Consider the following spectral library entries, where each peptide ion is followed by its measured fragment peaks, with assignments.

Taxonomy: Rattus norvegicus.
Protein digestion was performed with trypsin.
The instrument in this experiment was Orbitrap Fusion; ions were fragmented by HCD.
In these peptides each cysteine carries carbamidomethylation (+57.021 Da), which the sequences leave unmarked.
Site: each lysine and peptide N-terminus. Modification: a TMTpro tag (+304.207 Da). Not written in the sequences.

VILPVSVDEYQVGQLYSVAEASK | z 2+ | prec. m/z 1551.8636
(136.0757, 24) [Y immonium]
(169.1336, 26) [internal PV-28]
(173.4998, 37)
(186.0874, 18) [internal GQ]
(197.1285, 30) [internal PV]
(230.1703, 110)
(232.1770, 25)
(233.1804, 54)
(245.0769, 25) [internal DE]
(248.1939, 16)
(266.1500, 29) [internal PVS-18]
(284.1606, 32) [internal PVS]
(285.1558, 24) [internal QVG]
(292.1294, 28) [internal YQ]
(299.1714, 14) [internal GQL]
(304.2305, 21)
(305.2146, 241) [intact tag]
(365.2186, 25)
(376.2881, 358) [a1]
(388.2882, 33)
(403.2803, 37)
(403.2994, 14)
(404.2831, 1000) [b1]
(408.1404, 19) [internal DEY]
(431.1776, 17) [internal SVDE]
(451.3202, 203) [y1]
(489.3722, 88) [a2]
(497.8350, 17)
(498.2561, 59) [internal PVSVD]
(509.2719, 16)
(516.3644, 34)
(516.3838, 24)
(517.3672, 986) [b2]
(536.1991, 21) [internal DEYQ]
(538.3524, 243) [y2]
(576.2307, 16)
(602.4565, 82) [a3]
(609.3895, 232) [y3]
(627.2991, 36) [internal PVSVDE]
(629.4487, 32)
(630.4514, 776) [b3]
(635.2681, 22)
(720.4217, 25) [y4-18]
(727.5042, 36) [b4]
(738.4324, 118) [y4]
(790.3627, 18)
(798.5781, 23) [a5]
(809.4696, 216) [y5]
(826.5729, 101) [b5]
(895.5939, 24) [b6-18]
(908.5383, 54) [y6]
(913.6048, 45) [b6]
(918.4207, 23)
(994.6631, 25) [b7-18]
(995.5701, 98) [y7]
(1012.6730, 21) [b7]
(1127.6992, 34) [b8]
(1158.6335, 55) [y8]
(1256.7434, 28) [b9]
(1271.7170, 26) [y9]
(1420.8098, 15)
(1456.7982, 38) [y11]
(1457.7999, 40) [y11+i]
(1547.8643, 17) [b11]
Estimated confidence: confident, 99%